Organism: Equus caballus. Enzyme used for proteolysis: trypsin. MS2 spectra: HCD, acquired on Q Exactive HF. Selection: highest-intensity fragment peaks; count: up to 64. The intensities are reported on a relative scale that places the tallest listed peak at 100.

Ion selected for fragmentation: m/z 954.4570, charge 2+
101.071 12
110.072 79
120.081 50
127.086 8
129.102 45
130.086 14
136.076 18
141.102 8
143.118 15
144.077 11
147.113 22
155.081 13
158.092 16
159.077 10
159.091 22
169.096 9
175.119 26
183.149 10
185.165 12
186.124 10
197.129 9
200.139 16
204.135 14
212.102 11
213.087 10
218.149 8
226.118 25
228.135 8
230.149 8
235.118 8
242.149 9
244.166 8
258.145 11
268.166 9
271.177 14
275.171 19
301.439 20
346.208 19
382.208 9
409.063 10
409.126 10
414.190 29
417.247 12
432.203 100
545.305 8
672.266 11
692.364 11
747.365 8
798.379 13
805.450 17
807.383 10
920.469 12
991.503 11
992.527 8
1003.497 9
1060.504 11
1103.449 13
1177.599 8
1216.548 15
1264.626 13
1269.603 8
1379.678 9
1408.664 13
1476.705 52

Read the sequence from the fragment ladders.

The precursor, m/z 954.4570 with charge state 2+, has neutral mass 1906.899 Da.

In the y series, reading runs from the C-terminus and begins at water plus a proton (19.018):
y1 147.113: +128.095 = K
y2 218.149: +71.036 = A
y3 275.171: +57.022 = G
y4 346.208: +71.037 = A
y5 417.247: +71.039 = A
y6 545.305: +128.058 = Q
y7 692.364: +147.059 = F
y8 805.450: +113.086 = L/I
y9 920.469: +115.019 = D
y10 991.503: +71.034 = A
y11 1177.599: +186.096 = W
y12 1264.626: +87.027 = S
y14 1476.705: +212.079 = possibly D + P (order not shown)
Beyond the last y ion, up to the whole peptide (MH+): 431.20 = an open gap

b series read N-terminus first; origin at a proton (1.007):
b? 432.203: +431.196 = an open gap
b? 1103.449: +671.246 = an open gap
b? 1216.548: +113.099 = L/I

Sequence with mass gaps: <gap 431.196><gap 212.079>SWADLFQAAGAK. L stands for leucine or isoleucine, which have the same mass.

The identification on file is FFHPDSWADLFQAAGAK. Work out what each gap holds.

FFH accounts for the 431.196 gap (calc. 431.196).
PD accounts for the 212.079 gap (calc. 212.080).
Calculated mass 1906.900 Da; observed 1906.899 Da.

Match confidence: near certain, 99%
Explained peaks: 101.071 immonium Q | 110.072 immonium H | 120.081 immonium F | 129.102 y(1)-H2O | 130.086 y(1)-NH3 | 147.113 y(1) | 159.091 immonium W | 200.139 y(2)-H2O | 213.087 internal-PD | 218.149 y(2) | 235.118 internal-HP | 258.145 y(3)-NH3 | 275.171 y(3) | 346.208 y(4) | 414.190 b(3)-H2O | 417.247 y(5) | 432.203 b(3) | 545.305 y(6) | 692.364 y(7) | 798.379 y(15)-H2O++ | 805.450 y(8) | 807.383 y(15)++ | 920.469 y(9) | 991.503 y(10) | 1103.449 b(9) | 1177.599 y(11) | 1216.548 b(10) | 1264.626 y(12) | 1379.678 y(13) | 1476.705 y(14)